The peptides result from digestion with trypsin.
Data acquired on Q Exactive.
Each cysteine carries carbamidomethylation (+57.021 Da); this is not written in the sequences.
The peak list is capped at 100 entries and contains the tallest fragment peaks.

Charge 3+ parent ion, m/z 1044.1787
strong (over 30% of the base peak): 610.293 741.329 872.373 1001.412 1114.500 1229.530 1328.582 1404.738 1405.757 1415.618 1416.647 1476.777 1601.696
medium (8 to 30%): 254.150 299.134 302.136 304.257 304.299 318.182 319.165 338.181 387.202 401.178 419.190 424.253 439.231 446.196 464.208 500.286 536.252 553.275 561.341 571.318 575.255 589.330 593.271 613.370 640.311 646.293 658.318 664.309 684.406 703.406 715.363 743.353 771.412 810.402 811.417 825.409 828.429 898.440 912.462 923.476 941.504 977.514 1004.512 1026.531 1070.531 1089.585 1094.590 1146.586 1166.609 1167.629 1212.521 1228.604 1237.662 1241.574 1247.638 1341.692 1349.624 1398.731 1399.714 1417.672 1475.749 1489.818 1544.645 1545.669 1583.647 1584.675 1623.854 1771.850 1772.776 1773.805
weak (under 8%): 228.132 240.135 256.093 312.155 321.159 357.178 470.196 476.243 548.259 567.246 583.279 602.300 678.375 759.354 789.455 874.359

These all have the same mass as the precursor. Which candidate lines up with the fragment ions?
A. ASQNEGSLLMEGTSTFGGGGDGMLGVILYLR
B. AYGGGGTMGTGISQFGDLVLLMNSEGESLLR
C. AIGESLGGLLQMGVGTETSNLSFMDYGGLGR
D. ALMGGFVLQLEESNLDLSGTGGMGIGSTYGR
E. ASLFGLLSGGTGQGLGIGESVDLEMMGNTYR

E, sequence ASLFGLLSGGTGQGLGIGESVDLEMMGNTYR.

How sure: 99%
Peak identities: 228.13 is internal GLG | 254.15 is b3-18 | 302.14 is internal SVD | 318.18 is internal LFG | 321.16 is y2-17 | 338.18 is y2 | 357.18 is internal GIGE | 439.23 is y3 | 476.24 is b5 | 536.25 is y4-17 | 553.28 is y4 | 561.34 is a6 | 571.32 is b6-18 | 589.33 is b6 | 593.27 is y5-17 | 610.29 is y5 | 684.41 is b7-18 | 741.33 is y6 | 789.46 is b8 | 872.37 is y7 | 1001.41 is y8 | 1114.50 is y9 | 1212.52 is y10-17 | 1229.53 is y10 | 1328.58 is y11 | 1341.69 is b15-18 | 1398.73 is b16-18 | 1399.71 is b16-17 | 1415.62 is y12 | 1544.65 is y13 | 1584.68 is y14-17 | 1601.70 is y14